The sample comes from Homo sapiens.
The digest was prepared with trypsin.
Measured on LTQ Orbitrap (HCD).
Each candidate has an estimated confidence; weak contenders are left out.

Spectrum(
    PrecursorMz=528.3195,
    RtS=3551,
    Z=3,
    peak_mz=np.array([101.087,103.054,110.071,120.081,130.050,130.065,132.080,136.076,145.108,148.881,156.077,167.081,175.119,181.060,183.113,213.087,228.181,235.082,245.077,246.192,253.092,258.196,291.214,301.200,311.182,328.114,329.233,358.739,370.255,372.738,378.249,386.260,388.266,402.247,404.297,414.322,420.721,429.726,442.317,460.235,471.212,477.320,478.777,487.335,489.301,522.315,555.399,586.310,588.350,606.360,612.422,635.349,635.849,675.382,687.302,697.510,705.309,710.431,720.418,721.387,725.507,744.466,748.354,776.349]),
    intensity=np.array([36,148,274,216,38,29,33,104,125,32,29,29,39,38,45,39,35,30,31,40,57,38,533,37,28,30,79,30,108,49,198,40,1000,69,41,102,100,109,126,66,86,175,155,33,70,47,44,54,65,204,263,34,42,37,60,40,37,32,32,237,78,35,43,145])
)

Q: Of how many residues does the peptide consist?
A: 12 residues.

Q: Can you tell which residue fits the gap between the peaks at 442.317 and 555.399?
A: A gap of 113.082 fits leucine or isoleucine (L/I), residue mass 113.084.

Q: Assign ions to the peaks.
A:
291.21 → y1
378.25 → y2
477.32 → y3
606.36 → y4
721.39 → y5
429.73 → y6++
258.20 → b1
329.23 → b2
442.32 → b3
555.40 → b4
612.42 → b5
725.51 → b6
489.30 → b8++
588.35 → y4-H2O
420.72 → y6-H2O++
414.32 → a3
697.51 → a6
522.32 → p-H2O+++
245.08 → int(N[+0.9840]E)
253.09 → int(HN[+0.9840])
110.07 → imm. H
145.11 → cleaved tag

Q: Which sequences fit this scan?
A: [+144.1021]-LAILGIHN[+0.9840]EVSK[+144.1021], probability 0.99

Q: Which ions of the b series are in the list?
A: b1, b2, b3, b4, b5, b6 and b8.

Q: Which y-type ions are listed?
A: y1, y2, y3, y4, y5 and y6.